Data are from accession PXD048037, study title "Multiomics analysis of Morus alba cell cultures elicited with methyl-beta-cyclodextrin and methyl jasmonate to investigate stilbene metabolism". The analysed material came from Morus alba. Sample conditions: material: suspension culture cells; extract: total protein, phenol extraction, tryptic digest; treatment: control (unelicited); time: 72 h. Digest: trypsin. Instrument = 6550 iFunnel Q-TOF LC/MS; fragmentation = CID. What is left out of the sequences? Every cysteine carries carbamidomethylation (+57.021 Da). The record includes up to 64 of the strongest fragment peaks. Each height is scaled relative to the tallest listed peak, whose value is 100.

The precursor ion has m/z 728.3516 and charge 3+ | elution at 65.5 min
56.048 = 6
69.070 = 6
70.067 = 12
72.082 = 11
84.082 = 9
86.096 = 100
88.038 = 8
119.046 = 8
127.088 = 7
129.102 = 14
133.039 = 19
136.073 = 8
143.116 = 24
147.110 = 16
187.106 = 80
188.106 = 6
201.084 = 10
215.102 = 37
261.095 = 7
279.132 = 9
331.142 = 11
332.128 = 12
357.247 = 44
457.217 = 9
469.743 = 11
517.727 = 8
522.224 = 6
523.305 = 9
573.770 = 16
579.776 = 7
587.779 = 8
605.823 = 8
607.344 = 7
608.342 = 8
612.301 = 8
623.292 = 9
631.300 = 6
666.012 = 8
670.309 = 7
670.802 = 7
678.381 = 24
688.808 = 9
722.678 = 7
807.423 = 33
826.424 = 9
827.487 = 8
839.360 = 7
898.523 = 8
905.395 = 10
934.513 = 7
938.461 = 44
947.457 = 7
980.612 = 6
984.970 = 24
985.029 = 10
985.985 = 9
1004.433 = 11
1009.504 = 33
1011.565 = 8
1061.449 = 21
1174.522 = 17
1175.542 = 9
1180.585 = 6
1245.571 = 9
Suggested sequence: DVSN[Deamidated]KEGLCGIAMEASYPIK
Conf.: 90%
PTMs: deamidation on N4 | Elemental formula: C93H151N23O33S2 | Monoisotopic mass: 2182.0286 Da | Matched intensity: 68% | Cleavages seen: 10 of 19 | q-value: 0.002 | Protein: Vignain (L484_018940, W9RJW0) | Position in protein: 326-345 | Observed mass: 2182.033 Da | Order not shown by the fragments: D1-V2, S3-C9, S16-Y17, P18-I19
Peak assignments: imm. P 70.067 | imm. V 72.082 | imm. K-NH3 84.082 | imm. L/I 86.096 | a1 88.038 | y1-H2O 129.102 | imm. Y 136.073 | y1 147.110 | a2 187.106 | b2 215.102 | int GLC 331.142 | int AME 332.128 | y3 357.247 | y8++ 469.743 | b10-H2O++ 522.224 | b11++ 587.779 | y5 607.344 | b12++ 623.292 | y6 678.381 | b13++ 688.808 | prec-NH3+++ 722.678 | y7 807.423 | b17-NH3++ 905.395 | y8 938.461 | y18++ 984.970 | b9 1004.433 | y9 1009.504 | b10 1061.449 | b11 1174.522 | b12 1245.571